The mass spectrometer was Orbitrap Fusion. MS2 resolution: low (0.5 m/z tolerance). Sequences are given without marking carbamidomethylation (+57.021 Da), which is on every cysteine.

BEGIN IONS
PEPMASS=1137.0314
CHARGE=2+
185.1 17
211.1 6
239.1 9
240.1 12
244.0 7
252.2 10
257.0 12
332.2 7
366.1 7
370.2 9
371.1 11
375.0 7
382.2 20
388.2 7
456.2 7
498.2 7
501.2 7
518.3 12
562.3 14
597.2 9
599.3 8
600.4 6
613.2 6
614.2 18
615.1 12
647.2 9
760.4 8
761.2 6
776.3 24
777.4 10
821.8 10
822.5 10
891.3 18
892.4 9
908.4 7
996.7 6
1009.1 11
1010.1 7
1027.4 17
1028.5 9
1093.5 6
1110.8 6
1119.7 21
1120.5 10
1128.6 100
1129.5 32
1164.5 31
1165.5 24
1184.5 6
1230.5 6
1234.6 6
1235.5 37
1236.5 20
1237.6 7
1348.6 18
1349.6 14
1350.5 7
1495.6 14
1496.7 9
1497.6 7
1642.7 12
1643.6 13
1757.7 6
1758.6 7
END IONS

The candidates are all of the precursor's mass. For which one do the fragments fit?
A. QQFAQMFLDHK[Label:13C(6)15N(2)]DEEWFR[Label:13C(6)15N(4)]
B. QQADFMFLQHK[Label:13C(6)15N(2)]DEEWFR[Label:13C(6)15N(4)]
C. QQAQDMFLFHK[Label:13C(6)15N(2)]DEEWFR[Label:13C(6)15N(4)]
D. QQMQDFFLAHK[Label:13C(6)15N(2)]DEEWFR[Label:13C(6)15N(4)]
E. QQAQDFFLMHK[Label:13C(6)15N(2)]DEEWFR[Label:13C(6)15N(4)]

Candidate D.

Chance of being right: 99%
Peak annotations: {"y1 +R[Label:13C(6)15N(4)]": 185.1, "y2 +F": 332.2, "y3 +W": 518.3, "y4 +E": 647.2, "y5 +E": 776.3, "y6 +D": 891.3, "y7 +K[Label:13C(6)15N(2)]": 1027.4, "y8 +H": 1164.5, "y9 +A": 1235.5, "y10 +L": 1348.6, "y11 +F": 1495.6, "y12 +F": 1642.7, "y12(2+)": 821.8, "y13 +D": 1757.7, "y15(2+) +MQ": 1009.1, "b2 +QQ": 257.0, "b3 +M": 388.2, "b12": 1497.6, "y3-NH3": 501.2, "b2-H2O": 239.1, "b2-NH3": 240.1, "b3-H2O": 370.2, "b3-NH3": 371.1, "b4-H2O": 498.2, "b5-H2O": 613.2, "b5-NH3": 614.2, "b6-H2O": 760.4, "b7-NH3": 908.4, "y5 M+1": 777.4, "y6 M+1": 892.4, "y7 M+1": 1028.5, "y8 M+1": 1165.5, "y9 M+1": 1236.5, "y10 M+1": 1349.6, "y11 M+1": 1496.7, "y12 M+1": 1643.6, "y13 M+1": 1758.6}